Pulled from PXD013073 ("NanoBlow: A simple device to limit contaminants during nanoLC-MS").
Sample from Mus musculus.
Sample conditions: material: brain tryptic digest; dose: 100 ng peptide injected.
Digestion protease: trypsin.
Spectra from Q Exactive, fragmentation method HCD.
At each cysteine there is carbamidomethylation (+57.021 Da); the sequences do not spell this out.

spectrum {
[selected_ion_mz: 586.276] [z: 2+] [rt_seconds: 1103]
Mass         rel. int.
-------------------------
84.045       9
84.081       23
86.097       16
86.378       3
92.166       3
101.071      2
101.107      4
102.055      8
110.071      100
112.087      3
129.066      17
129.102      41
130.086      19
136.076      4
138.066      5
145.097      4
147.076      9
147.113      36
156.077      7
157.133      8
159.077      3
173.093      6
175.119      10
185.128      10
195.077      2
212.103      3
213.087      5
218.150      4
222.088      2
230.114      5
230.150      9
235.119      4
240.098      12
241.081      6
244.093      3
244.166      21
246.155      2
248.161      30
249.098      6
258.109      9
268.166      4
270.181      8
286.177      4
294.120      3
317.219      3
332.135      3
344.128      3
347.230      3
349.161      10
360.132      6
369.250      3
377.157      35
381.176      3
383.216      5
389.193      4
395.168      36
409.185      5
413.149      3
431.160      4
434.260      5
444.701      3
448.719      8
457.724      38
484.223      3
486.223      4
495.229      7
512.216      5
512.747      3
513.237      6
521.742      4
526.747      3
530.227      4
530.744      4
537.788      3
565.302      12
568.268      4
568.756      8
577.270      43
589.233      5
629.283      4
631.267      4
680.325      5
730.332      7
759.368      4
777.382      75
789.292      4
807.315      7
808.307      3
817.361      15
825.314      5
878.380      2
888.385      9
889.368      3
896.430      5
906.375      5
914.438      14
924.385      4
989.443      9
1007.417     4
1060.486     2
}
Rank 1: EQHPDMSVTK
Confidence in the match: confident, 99%
PTMs: none
Molecular formula: C48H78N14O18S
Calculated monoisotopic mass: 1170.5339 Da
Explained intensity: 67%
Measured neutral mass: 1170.537 Da
Order not fixed by the main ion series: E1-Q2
Fragment ions: 84.05 -> imm E-H2O, 84.08 -> imm K-NH3, 101.07 -> imm Q, 101.11 -> imm K, 102.06 -> a1, 110.07 -> imm H, 129.10 -> y1-H2O, 130.09 -> y1-NH3, 147.11 -> y1, 213.09 -> int. PD, 230.11 -> a2, 230.15 -> y2-H2O, 235.12 -> int. HP, 240.10 -> b2-H2O, 241.08 -> b2-NH3, 248.16 -> y2, 258.11 -> b2, 344.13 -> int. PDM, 347.23 -> y3, 377.16 -> b3-H2O, 389.19 -> y7^2, 395.17 -> b3, 431.16 -> int. PDMS, 434.26 -> y4, 448.72 -> y8-H2O^2, 457.72 -> y8^2, 512.75 -> y9-H2O^2, 513.24 -> y9-NH3^2, 530.23 -> int. PDMSV, 565.30 -> y5, 577.27 -> precursor-H2O^2, 589.23 -> b5-H2O, 680.33 -> y6, 759.37 -> y7-H2O, 777.38 -> y7, 807.32 -> b7-H2O, 825.31 -> b7, 896.43 -> y8-H2O, 906.38 -> b8-H2O, 914.44 -> y8, 924.39 -> b8, 1007.42 -> b9-H2O